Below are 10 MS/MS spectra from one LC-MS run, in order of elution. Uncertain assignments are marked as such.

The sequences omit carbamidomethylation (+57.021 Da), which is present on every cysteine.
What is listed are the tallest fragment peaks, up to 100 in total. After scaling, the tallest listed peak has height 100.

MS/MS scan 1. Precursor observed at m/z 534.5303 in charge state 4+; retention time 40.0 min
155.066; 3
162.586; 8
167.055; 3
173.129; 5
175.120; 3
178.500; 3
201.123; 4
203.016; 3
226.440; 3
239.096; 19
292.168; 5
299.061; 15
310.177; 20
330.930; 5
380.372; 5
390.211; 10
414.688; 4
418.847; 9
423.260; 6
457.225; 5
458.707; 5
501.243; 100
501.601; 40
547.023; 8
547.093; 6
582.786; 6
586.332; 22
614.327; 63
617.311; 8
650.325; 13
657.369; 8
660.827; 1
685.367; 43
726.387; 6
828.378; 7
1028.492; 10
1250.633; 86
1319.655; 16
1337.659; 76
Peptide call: DRTQLAISPNNHEVHIYK
How sure: 45%
Close rivals: DRTQIAISPNNHEVHIYK - 45%
Labelled peaks for the first candidate:
501.243: b4
1250.633: y10
1337.659: y11
614.327: b5
685.367: b6
586.332: a5
310.177: y2
1319.655: y11-H2O
657.369: a6
617.311: y10-NH3 2+
423.260: y3
292.168: y2-H2O
173.129: int IS-CO
201.123: int IS
660.827: y11-NH3 2+

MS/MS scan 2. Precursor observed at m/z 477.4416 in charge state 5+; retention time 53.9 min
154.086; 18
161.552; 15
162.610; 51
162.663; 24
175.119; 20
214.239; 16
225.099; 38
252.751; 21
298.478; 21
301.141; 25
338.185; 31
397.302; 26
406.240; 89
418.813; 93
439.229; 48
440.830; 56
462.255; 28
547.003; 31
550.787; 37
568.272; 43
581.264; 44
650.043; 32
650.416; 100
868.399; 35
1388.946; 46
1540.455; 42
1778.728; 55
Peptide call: SHLQDLKEVTHNIHYETYR
How sure: 90%
Precursor mass error: -0.0 ppm; Matched intensity: 24%; Bond coverage: 7 of 18; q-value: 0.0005
Labelled peaks:
439.229: y3
581.264: b5
568.272: y4
225.099: b2
868.399: y6
338.185: b3
175.119: y1

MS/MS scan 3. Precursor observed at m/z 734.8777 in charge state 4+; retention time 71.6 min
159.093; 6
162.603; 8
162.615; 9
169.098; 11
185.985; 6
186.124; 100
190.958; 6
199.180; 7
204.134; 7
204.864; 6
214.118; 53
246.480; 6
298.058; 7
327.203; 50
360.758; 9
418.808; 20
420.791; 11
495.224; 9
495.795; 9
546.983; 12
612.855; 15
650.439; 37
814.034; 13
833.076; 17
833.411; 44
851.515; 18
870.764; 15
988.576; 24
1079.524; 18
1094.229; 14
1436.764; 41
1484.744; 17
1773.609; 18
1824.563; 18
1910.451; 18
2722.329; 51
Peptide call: NVIIWGNHSSTQYPDVHHAIVNLHGK
How sure: 90%
Precursor mass error: -0.8 ppm; Matched intensity: 54%; Bond coverage: 8 of 25; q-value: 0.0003
Labelled peaks:
186.124: a2
214.118: b2
327.203: b3
833.411: y22 3+ M+1
1436.764: y13
988.576: y9
851.515: y8
833.076: y22 3+
612.855: y11 2+
870.764: y23 3+
204.134: y2
159.093: imm(W)

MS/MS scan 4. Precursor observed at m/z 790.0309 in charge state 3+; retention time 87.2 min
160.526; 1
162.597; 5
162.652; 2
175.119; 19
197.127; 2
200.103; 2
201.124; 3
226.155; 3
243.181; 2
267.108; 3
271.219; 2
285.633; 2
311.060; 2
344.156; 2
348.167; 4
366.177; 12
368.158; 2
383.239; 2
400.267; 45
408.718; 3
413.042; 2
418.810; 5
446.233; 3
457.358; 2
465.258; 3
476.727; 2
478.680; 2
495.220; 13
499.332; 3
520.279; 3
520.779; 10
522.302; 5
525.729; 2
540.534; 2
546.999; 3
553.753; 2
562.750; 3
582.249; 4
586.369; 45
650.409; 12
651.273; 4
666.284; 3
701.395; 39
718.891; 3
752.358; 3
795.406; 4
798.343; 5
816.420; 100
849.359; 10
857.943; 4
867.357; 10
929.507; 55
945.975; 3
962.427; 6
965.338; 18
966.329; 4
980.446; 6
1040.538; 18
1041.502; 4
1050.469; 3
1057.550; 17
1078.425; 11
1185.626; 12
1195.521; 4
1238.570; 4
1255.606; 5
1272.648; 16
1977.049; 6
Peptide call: DLHESS(ph)FSLSGAQIDDSVPKR
How sure: 90%
Close rivals: DLHES(ph)SFSLSGAQIDDSVPKR - 5%
Precursor mass error: -1.5 ppm; Matched intensity: 76%; Bond coverage: 13 of 20; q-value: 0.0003
Labelled peaks for the first candidate:
816.420: y7
929.507: y8
586.369: y5
400.267: y3
701.395: y6
175.119: y1
1040.538: y9-NH3
965.338: b8-H2O
1057.550: y9
1272.648: y12
495.220: b4
366.177: b3
1185.626: y11
1078.425: b9-H2O
520.779: y9-NH3 2+
798.343: b7-H3PO4
651.273: b6-H3PO4
582.249: b5
348.167: b3-H2O
520.279: y9-H2O 2+
465.258: y8 2+
226.155: int PK
201.124: a2
408.718: y7 2+
267.108: int HE
499.332: y4
344.156: int SGAQ
383.239: y3-NH3
197.127: int VP
200.103: int AQ

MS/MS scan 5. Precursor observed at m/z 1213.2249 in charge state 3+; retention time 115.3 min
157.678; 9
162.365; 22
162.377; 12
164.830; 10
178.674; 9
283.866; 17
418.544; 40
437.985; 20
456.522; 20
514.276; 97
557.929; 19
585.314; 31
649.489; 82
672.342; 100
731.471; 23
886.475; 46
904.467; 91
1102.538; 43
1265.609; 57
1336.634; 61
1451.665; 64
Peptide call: ST(ph)PTRPYISITAQSSTESAQDAYSELTSAGPANR
How sure: 15%
Close rivals: STPTRPYIS(ph)ITAQSSTESAQDAYSELTSAGPANR - 5%; STPTRPYISITAQS(ph)STESAQDAYSELTSAGPANR - 5%; STPTRPYISITAQSS(ph)TESAQDAYSELTSAGPANR - 5%
Labelled peaks for the first candidate:
672.342: y7
514.276: y5
1451.665: y14
1336.634: y13
1265.609: y12
886.475: y9
1102.538: y11
585.314: y6

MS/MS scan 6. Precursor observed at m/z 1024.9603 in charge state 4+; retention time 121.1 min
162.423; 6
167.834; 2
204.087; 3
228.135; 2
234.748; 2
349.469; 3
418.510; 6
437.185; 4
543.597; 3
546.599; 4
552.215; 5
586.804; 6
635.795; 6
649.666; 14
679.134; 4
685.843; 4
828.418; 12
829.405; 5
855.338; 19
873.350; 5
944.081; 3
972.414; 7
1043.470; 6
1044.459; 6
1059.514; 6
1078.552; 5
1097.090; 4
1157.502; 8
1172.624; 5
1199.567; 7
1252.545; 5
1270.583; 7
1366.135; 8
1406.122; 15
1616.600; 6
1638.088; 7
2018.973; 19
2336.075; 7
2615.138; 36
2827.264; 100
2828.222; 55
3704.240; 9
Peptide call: RLS(ph)DSSFVANLPNGYMMDLQRPSSSSSSSSPASPATER
How sure: 55%
Labelled peaks:
2827.264: y27
2018.973: y20
855.338: b7-H2O
828.418: y8
1157.502: b10
972.414: b8
1270.583: b11
635.795: b11 2+
586.804: b11-H3PO4 2+
1059.514: b10-H3PO4
1043.470: b9
1172.624: b11-H3PO4
873.350: b7
552.215: b4
437.185: b3
228.135: int NL

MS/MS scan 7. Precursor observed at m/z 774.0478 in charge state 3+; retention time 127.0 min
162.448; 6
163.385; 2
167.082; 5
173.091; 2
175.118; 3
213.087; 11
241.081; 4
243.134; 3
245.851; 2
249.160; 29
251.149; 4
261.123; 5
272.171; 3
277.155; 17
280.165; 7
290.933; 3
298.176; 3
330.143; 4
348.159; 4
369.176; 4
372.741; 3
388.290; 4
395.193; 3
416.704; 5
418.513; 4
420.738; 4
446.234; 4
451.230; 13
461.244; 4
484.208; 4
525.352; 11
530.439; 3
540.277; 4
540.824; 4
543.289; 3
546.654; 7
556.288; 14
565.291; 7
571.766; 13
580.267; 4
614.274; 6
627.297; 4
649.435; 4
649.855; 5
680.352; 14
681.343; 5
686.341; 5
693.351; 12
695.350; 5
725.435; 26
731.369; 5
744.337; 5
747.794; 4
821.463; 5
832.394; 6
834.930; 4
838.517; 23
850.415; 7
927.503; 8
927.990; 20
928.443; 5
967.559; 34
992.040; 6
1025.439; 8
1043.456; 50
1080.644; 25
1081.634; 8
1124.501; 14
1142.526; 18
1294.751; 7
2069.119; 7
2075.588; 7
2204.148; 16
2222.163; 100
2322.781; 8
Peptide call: (ac)-S(ph)EKDTETLDVIELAEHLKK
How sure: 99%
Precursor mass error: -1.3 ppm; Matched intensity: 35%; Bond coverage: 8 of 18; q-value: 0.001
Labelled peaks:
1043.456: b9-H3PO4
967.559: y8
725.435: y6
1080.644: y9
838.517: y7
1142.526: b10-H3PO4
571.766: b10-H3PO4 2+
451.230: int LAEH
525.352: y4
927.503: y16 2+
1294.751: y11
928.443: b8-H3PO4
369.176: b3-H3PO4
388.290: y3
484.208: b4-H3PO4
241.081: b2-H3PO4
540.824: y9 2+

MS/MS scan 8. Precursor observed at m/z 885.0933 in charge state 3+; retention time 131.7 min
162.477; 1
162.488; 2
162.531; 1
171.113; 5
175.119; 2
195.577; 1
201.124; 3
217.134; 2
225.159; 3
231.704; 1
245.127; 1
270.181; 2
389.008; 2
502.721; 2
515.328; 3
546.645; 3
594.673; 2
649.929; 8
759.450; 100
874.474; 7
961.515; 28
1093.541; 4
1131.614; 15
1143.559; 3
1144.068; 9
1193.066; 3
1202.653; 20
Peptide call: GLVTSSYS(ph)PEHNVAGISDPFLQVR
How sure: 50%
Close rivals: GLVTS(ph)SYSPEHNVAGISDPFLQVR - 15%; GLVTSS(ph)YSPEHNVAGISDPFLQVR - 15%; GLVT(ph)SSYSPEHNVAGISDPFLQVR - 10%
Labelled peaks for the first candidate:
759.450: y6
961.515: y8
1202.653: y11
1131.614: y10
874.474: y7
171.113: b2
515.328: y4
1143.559: y21-H3PO4 2+
201.124: int VT
270.181: b3
175.119: y1
217.134: int PF-CO
245.127: int PF

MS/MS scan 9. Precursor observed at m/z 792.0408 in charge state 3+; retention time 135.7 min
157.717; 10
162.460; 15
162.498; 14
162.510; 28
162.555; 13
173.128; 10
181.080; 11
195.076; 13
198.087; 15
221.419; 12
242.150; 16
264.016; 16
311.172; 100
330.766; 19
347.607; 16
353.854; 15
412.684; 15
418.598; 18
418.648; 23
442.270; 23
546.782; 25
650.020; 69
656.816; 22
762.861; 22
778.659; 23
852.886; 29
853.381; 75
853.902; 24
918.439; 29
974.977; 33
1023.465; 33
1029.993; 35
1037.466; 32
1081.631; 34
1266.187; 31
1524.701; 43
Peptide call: VTQILQS(ph)PDFKEELECMVK
How sure: 90%
Precursor mass error: +0.4 ppm; Matched intensity: 30%; Bond coverage: 5 of 18; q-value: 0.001
Labelled peaks:
311.172: b3-H2O
1524.701: y12
1023.465: y16 2+
1037.466: y8
442.270: b4
656.816: y10 2+
762.861: y12 2+
173.128: a2

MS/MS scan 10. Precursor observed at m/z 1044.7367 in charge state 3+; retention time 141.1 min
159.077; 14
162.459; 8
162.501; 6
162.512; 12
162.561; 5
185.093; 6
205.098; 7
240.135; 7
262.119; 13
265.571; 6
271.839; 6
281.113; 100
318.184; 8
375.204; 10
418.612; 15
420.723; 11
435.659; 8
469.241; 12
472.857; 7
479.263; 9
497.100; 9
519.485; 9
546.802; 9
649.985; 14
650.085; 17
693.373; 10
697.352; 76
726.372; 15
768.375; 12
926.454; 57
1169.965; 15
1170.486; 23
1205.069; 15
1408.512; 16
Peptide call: SAAPAAKEEAPKEES(ph)EES(ph)DDDMGFGLFD
How sure: 60%
Labelled peaks:
281.113: y2
926.454: b10
726.372: b8
159.077: b2
262.119: int GFG
469.241: b6
375.204: int GFGL
318.184: int FGL
240.135: int AAP

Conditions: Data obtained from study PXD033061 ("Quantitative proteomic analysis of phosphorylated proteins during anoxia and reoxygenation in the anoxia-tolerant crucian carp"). The sample comes from Carassius carassius. Sample conditions: material: brain; extract: phosphopeptides (TiO2 enrichment). Digested with trypsin. For these measurements the instrument was Q Exactive.